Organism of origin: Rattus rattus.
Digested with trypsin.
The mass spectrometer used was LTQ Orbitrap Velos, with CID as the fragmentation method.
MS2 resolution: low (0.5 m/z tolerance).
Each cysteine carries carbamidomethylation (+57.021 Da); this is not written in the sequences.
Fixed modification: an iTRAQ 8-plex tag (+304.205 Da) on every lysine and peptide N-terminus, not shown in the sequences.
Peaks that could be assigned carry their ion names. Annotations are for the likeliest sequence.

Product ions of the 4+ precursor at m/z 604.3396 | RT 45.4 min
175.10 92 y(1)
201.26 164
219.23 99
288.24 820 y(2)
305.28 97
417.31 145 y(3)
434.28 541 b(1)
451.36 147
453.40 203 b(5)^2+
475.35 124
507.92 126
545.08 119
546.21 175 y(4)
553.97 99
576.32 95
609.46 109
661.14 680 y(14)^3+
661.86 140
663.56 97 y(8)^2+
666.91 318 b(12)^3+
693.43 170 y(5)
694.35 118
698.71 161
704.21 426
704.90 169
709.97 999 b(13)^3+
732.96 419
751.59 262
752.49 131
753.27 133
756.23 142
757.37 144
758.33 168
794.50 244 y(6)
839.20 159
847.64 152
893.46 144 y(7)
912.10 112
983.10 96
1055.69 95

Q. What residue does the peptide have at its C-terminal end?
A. Arginine (R)

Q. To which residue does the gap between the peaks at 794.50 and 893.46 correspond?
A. Delta = 98.96; match: valine (V) (residue mass 99.07).

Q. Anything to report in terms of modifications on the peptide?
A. No.

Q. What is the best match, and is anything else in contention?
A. EGREEIAKVTFEELR (confidence 99%)

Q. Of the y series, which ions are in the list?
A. y1, y2, y3, y4, y5, y6, y7, y8 and y14.

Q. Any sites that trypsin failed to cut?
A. 2 left uncut: after R3 and K8.

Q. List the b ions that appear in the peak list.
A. b1, b5, b12 and b13.

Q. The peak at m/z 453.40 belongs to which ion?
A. The annotation at m/z 453.40 is b(5)^2+, which stands for the first 5 residues (EGREE), charge 2+.